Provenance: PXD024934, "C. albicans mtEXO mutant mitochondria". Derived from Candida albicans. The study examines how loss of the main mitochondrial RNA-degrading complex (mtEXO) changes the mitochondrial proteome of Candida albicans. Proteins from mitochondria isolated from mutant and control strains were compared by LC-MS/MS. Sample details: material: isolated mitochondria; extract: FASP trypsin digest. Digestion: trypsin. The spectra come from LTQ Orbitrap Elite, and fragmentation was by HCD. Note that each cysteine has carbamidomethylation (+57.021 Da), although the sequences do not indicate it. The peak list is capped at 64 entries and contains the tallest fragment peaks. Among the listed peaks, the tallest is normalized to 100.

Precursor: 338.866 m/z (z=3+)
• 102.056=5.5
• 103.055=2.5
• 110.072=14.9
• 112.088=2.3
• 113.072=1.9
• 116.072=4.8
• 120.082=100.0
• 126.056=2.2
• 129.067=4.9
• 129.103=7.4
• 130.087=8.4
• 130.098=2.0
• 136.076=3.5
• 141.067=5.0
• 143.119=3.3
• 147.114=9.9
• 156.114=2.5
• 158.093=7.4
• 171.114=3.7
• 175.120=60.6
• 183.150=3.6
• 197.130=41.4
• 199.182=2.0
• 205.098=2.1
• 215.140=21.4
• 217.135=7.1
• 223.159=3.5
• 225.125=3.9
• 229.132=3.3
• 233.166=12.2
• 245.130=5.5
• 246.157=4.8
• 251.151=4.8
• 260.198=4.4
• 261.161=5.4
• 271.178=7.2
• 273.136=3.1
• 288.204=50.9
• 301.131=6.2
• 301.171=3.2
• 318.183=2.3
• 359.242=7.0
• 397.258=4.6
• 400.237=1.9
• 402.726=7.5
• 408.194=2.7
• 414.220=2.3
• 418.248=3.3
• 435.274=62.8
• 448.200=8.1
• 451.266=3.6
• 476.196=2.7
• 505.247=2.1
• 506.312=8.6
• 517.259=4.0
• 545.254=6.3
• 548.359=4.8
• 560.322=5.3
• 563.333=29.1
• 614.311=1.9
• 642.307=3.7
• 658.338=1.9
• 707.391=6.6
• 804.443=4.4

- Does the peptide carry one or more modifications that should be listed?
  Nope.

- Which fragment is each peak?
  110.072: imm. H
120.082: imm. F
129.103: y(1)-H2O
130.087: y(1)-NH3
136.076: imm. Y
147.114: y(1)
183.150: a(2)
260.198: y(2)
301.171: y(7)^3
397.258: y(3)
402.726: y(6)^2
408.194: internal-PFY
448.200: internal-FYH
505.247: internal-PPFY
545.254: internal-PFYH
560.322: y(4)
642.307: internal-PPFYH
658.338: internal-PFYHI
707.391: y(5)
804.443: y(6)

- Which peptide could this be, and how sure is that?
  IPPFYHIK
Conf.: 0.99